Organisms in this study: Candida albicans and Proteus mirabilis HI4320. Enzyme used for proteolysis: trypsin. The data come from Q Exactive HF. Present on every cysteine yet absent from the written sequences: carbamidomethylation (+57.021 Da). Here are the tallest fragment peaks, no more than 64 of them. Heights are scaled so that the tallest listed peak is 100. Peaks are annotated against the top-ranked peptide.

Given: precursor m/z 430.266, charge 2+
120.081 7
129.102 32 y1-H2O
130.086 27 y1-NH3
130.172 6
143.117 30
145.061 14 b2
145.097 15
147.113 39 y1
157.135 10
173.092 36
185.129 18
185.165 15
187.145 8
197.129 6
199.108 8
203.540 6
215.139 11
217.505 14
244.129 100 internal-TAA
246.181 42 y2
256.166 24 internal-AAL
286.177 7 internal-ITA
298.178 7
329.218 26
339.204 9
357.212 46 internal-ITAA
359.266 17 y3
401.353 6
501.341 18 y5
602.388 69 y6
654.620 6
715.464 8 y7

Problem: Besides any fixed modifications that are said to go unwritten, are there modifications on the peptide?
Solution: No.

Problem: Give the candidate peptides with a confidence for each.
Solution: SGITAALVK, 0.99

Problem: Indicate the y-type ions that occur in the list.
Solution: y1, y2, y3, y5, y6 and y7.

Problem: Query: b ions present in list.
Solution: b2.

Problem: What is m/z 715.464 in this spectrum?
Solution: The identity of the m/z 715.464 peak is y7: the last 7 residues (ITAALVK), charge 1+.

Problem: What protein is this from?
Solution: Elongation factor Ts (tsf, B4F2D2, Proteus mirabilis), residues 2 to 10.